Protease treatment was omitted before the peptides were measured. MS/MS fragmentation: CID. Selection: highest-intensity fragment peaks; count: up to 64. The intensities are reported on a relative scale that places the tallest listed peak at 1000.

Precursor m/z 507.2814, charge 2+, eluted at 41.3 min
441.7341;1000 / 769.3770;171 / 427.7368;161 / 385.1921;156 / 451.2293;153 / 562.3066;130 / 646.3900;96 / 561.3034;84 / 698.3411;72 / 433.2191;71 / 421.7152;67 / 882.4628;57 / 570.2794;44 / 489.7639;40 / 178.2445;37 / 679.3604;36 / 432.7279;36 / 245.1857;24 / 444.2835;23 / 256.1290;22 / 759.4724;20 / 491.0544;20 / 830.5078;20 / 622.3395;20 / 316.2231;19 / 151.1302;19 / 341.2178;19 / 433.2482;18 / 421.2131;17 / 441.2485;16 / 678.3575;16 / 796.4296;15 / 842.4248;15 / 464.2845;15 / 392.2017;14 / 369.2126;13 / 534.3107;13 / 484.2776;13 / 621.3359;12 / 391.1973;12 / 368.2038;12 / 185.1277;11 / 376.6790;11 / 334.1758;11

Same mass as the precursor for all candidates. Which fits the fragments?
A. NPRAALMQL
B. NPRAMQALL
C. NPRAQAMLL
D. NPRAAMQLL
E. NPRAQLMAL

NPRAMQALL, listed as B. Totals of matched b and y ions: 4 for A, 10 for B, 6 for C, 6 for D and 4 for E.

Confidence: 99%
Peak labels: 441.7341 b8^2, 769.3770 b7, 385.1921 b7^2, 698.3411 b6, 433.2191 b8-17^2, 882.4628 b8, 570.2794 b5, 432.7279 b8-18^2, 245.1857 y2, 444.2835 y4, 316.2231 y3, 368.2038 b3, 185.1277 int(AL), 376.6790 b7-17^2
Probable co-eluting peptide: GLYGGLPPTH (2+, m/z 506.27): 334.1758 b3, 391.1973 b4, 451.2293 y4, 561.3034 b6, 621.3359 y6, 678.3575 y7